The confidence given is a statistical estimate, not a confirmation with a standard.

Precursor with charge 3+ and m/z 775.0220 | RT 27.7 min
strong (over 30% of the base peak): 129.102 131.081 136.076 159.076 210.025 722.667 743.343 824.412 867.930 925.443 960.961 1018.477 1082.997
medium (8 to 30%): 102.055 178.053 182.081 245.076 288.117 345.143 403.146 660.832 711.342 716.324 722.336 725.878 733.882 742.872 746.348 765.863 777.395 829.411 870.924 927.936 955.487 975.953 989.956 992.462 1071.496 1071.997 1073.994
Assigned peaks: [(182.081, "y1 +Y"), (345.143, "y2 +Y"), (824.412, "y14^2+"), (867.930, "y15^2+ +S"), (925.443, "y16^2+ +D"), (960.961, "y17^2+ +A"), (1018.477, "y18^2+ +D"), (1082.997, "y19^2+ +E"), (722.336, "y19^3+"), (159.076, "b2 +SA"), (288.117, "b3 +E"), (403.146, "b4 +D"), (989.956, "b19^2+"), (1071.496, "b20^2+ +Y"), (1073.994, "y19-H2O^2+"), (131.081, "a2"), (245.076, "int(ED)"), (102.055, "Imm-E"), (136.076, "Imm-Y"), (722.667, "y19^3+ M+1"), (1071.997, "b20^2+ M+1")]
Assignment: SAEDADSPPERGQRPKEGAYY [90%]
Mods: none; Molecular formula: C98H147N29O37; Precursor error: -3.1 ppm; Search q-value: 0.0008; Protein match: Spermatogenesis-associated protein 20 (SPATA20, Q8TB22); Residues: 381-401

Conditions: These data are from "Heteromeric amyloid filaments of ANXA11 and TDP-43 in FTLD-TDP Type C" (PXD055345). The analysed material came from Homo sapiens. Conditions of this sample: material: prefrontal cortex, sarkosyl-insoluble filament extract; clinical group: FTLD-TDP type C; extract: sarkosyl-insoluble, chymotrypsin digest; fraction: 1. The proteins had been digested by chymotrypsin. MS/MS on Q Exactive Plus, fragmentation by HCD.